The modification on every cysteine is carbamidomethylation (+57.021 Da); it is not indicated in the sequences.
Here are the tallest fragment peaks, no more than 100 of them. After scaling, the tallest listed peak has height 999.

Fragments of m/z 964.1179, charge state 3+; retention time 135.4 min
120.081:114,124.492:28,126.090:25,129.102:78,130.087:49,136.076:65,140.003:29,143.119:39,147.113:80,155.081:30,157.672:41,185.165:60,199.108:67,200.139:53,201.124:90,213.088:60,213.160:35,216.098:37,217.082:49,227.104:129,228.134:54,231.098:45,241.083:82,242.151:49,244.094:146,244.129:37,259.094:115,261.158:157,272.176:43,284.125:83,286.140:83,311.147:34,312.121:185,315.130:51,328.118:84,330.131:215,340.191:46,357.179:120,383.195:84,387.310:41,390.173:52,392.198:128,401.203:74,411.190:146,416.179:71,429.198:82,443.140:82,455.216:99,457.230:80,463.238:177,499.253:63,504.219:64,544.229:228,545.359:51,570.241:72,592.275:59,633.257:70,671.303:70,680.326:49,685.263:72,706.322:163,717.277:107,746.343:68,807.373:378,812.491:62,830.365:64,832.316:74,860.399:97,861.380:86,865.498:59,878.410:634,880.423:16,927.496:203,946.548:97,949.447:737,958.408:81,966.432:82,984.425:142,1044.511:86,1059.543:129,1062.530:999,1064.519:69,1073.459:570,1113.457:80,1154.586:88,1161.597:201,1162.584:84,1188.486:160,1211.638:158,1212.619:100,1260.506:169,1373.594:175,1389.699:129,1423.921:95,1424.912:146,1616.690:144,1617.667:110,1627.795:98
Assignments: {"147.113": "y1 +K", "261.158": "y2 +N", "392.198": "y3 +M", "463.238": "y4 +A", "592.275": "y5 +E", "706.322": "y6 +N", "807.373": "y7 +T", "878.410": "y8 +A", "949.447": "y9 +A", "1062.530": "y10 +L", "1161.597": "y11 +V", "1389.699": "y13 +DL", "259.094": "b2 +EE", "330.131": "b3 +A", "429.198": "b4 +V", "544.229": "b5 +D", "984.425": "b9", "1113.457": "b10 +E", "1260.506": "b11 +M(ox)", "1373.594": "b12 +L", "1616.690": "b14 +QD", "129.102": "y1-H2O", "130.087": "y1-NH3", "244.129": "y2-NH3", "860.399": "y8-H2O", "861.380": "y8-NH3", "1044.511": "y10-H2O", "241.083": "b2-H2O", "312.121": "b3-H2O", "411.190": "b4-H2O", "231.098": "a2", "401.203": "a4", "185.165": "internal-LV-CO", "213.088": "internal-DP", "213.160": "internal-LV", "216.098": "internal-TN", "242.151": "internal-LQ", "244.094": "internal-QD", "286.140": "internal-AVD", "315.130": "internal-NEA", "328.118": "internal-DPD", "357.179": "internal-LQD", "383.195": "internal-AVDP", "390.173": "internal-IEM(ox)", "416.179": "internal-ATNE", "504.219": "internal-M(ox)LQD", "570.241": "internal-PDDIE", "717.277": "internal-PDDIEM(ox)"}
Peptide candidates:
* EEAVDPDDIEM(ox)LQDLVLAATNEAMNK: 0.99
Modified residues: oxidation on M11; Theoretical neutral mass: 2889.3260 Da; Share of listed intensity explained: 63%; Cleavages seen: 21 of 25; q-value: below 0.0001; Residues the ladder does not order: P6-I9

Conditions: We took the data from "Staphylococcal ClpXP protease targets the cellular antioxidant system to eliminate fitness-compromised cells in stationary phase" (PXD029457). The sample under study is from Staphylococcus aureus. Protein cleavage by trypsin. MS used: Orbitrap Fusion Lumos.